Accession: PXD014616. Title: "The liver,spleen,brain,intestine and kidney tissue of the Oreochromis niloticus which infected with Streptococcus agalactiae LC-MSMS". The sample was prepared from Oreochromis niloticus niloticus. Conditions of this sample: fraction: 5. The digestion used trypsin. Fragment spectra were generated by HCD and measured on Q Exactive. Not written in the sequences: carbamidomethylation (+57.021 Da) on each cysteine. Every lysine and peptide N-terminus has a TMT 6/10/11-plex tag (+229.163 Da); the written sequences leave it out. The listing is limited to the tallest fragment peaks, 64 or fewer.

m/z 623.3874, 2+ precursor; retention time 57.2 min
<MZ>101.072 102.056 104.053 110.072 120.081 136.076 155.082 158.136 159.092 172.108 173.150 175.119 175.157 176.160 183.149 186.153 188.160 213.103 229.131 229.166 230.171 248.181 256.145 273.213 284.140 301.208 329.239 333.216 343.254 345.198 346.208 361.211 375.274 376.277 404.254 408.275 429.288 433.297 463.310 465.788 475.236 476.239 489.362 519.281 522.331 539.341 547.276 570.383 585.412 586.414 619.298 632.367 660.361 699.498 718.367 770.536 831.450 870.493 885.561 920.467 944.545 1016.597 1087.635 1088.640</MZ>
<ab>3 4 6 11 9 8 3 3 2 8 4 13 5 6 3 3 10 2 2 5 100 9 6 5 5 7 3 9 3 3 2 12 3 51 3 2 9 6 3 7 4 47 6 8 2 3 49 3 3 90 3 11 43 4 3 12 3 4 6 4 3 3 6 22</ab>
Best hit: MDAIPLK, 0.99
PTMs: only the fixed ones; Formula: C51[13C]8H102N10[15N]2O14S; Calculated mass: 1244.7568 Da; Mass error: +2.7 ppm; Cleavages seen: 6 of 6; Protein: C-type lectin domain containing 1 (LOC100691737, A0A669D468); Cleavage: one end was not made by the enzyme
Peak identities:
* 104.053 = imm M
* 230.171 = cleaved tag
* 333.216 = a1
* 361.211 = b1
* 376.277 = y1
* 476.239 = b2
* 489.362 = y2
* 519.281 = a3
* 547.276 = b3
* 586.414 = y3
* 632.367 = a4
* 660.361 = b4
* 699.498 = y4
* 770.536 = y5
* 870.493 = b6
* 885.561 = y6